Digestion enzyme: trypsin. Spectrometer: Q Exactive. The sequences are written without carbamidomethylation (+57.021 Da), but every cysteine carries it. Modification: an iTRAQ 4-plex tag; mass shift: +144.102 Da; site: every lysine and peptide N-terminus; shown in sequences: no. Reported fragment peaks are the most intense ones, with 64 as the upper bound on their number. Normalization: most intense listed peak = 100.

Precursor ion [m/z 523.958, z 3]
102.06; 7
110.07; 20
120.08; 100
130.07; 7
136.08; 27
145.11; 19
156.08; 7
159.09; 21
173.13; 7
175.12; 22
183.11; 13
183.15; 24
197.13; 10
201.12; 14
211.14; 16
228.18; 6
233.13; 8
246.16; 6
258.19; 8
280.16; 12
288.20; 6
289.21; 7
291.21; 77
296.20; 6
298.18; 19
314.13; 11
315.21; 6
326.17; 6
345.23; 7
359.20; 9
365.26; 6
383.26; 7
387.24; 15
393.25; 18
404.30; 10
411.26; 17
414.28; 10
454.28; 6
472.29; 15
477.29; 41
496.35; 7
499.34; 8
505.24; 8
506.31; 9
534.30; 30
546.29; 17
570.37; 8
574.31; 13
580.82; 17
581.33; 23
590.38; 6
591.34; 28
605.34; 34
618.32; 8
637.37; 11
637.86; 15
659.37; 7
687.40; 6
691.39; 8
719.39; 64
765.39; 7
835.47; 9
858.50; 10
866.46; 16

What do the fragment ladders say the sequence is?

The precursor, m/z 523.958 with charge state 3+, has neutral mass 1568.852 Da.

The y ions, taken from the C-terminus, build up from water plus a proton (19.018):
y1 291.21: +272.19 = K(+144.10)
y2 477.29: +186.08 = W
y3 591.34: +114.05 = N
Whole peptide (MH+) minus the last y ion: 978.52 = a stretch of undetermined residues

From a start of one proton (1.007), the b ions read from the N-terminal end:
b1 258.19: +257.18 = L/I with the terminal +144.10
b2 387.24: +129.05 = E
b3 534.30: +147.06 = F
b4 605.34: +71.04 = A
b5 719.39: +114.05 = N
b6 866.46: +147.07 = F

Joining the ladders at b 866.46 and y 591.34: 113.07 = L/I

The peptide in the match is LEFANFLNWK, at 1568.859 Da by calculation. Caveat: nothing in these steps tells L from I.

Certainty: 99%
Peak annotations:
| m/z | ion |
|---|---|
| 102.06 | Imm-E |
| 120.08 | Imm-F |
| 145.11 | whole tag |
| 159.09 | Imm-W |
| 258.19 | b1+ |
| 291.21 | y1+ |
| 387.24 | b2+ |
| 477.29 | y2+ |
| 506.31 | a3+ |
| 534.30 | b3+ |
| 574.31 | y3-NH3+ |
| 591.34 | y3+ |
| 605.34 | b4+ |
| 687.40 | y4-NH3+ |
| 691.39 | a5+ |
| 719.39 | b5+ |
| 866.46 | b6+ |